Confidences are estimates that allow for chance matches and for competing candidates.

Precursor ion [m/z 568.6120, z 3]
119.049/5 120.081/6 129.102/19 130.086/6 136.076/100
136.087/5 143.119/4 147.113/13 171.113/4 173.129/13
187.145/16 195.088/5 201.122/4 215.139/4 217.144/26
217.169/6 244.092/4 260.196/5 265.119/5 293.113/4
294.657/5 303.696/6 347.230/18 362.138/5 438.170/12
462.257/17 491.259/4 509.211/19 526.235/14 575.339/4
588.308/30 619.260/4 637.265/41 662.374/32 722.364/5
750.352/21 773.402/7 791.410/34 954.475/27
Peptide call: GHNEAQIYESIDSLK
Chance of being right: 99%
Other possibilities: none found
Modified residues: none
Molecular formula: C73H114N20O27
Share of listed intensity explained: 74%
Cleavages seen: 12 of 14
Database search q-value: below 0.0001
Order not shown by the fragments: G1-H2, N3-E4
Peak assignments:
119.049/5 [n/a] 120.081/6 [n/a] 129.102/19 [y1-H2O] 130.086/6 [y1-NH3] 136.076/100 [Imm-Y]
136.087/5 [n/a] 143.119/4 [n/a] 147.113/13 [y1] 171.113/4 [n/a] 173.129/13 [SI-CO internal]
187.145/16 [n/a] 195.088/5 [b2] 201.122/4 [SI internal] 215.139/4 [n/a] 217.144/26 [n/a]
217.169/6 [n/a] 244.092/4 [NE internal] 260.196/5 [y2] 265.119/5 [YE-CO internal] 293.113/4 [YE internal]
294.657/5 [n/a] 303.696/6 [n/a] 347.230/18 [y3] 362.138/5 [n/a] 438.170/12 [b4]
462.257/17 [y4] 491.259/4 [n/a] 509.211/19 [b5] 526.235/14 [n/a] 575.339/4 [y5]
588.308/30 [n/a] 619.260/4 [b6-H2O] 637.265/41 [b6] 662.374/32 [y6] 722.364/5 [n/a]
750.352/21 [b7] 773.402/7 [y7-H2O] 791.410/34 [y7] 954.475/27 [y8]

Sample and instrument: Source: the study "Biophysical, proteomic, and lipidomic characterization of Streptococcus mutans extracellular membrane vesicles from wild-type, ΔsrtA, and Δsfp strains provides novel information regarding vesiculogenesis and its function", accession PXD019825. The sample was sourced from Streptococcus mutans serotype C. Sample details: material: cytoplasmic membrane; medium: Terleckyj defined medium; genotype: srtA deletion. Protease: trypsin. The mass spectrometer used for acquisition was Q Exactive HF.